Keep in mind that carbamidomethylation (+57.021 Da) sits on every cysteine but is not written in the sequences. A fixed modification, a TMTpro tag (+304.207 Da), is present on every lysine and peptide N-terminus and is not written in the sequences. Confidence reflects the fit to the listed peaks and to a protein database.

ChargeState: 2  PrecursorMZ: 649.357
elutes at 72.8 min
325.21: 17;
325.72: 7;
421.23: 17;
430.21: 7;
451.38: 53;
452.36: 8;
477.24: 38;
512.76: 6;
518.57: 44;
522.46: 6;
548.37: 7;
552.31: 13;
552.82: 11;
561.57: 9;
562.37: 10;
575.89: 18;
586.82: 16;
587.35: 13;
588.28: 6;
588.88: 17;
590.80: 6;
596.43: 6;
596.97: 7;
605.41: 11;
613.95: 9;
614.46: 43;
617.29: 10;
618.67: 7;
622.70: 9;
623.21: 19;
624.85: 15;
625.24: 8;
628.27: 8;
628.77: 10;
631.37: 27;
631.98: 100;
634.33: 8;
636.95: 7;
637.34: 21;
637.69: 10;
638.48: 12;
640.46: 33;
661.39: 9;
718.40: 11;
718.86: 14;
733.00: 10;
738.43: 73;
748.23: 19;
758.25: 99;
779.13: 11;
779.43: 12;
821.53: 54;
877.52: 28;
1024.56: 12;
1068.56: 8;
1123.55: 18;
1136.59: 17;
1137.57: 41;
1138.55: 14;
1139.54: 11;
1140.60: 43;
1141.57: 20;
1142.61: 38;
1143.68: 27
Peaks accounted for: 421.23 = y3 +FVR, 637.34 = y5 +SE, 821.53 = y7 +AL, 477.24 = b2 +GD, 548.37 = b3 +A, 661.39 = b4 +L, 877.52 = b6 +SE, 1024.56 = b7 +F, 1123.55 = b8 +V, 640.46 = precursor-H2O^2
Hits:
* GDALSEFVR, 0.99
PTMs: only the fixed ones; Elemental formula: C51[13C]7H93N13[15N]2O18; Explained intensity: 18%; Bond coverage: 6 of 8; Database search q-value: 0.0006; Observed mass: 1296.699 Da

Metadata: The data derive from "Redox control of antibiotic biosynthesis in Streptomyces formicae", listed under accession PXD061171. The sample originates from Streptomyces formicae. Recorded for this sample: material: whole-cell biomass; medium: SFM agar; time: 5 days growth. The digestion used trypsin. Precursors were fragmented using CID; instrument: Orbitrap Eclipse. Expect fragment mass errors of up to 0.5 m/z.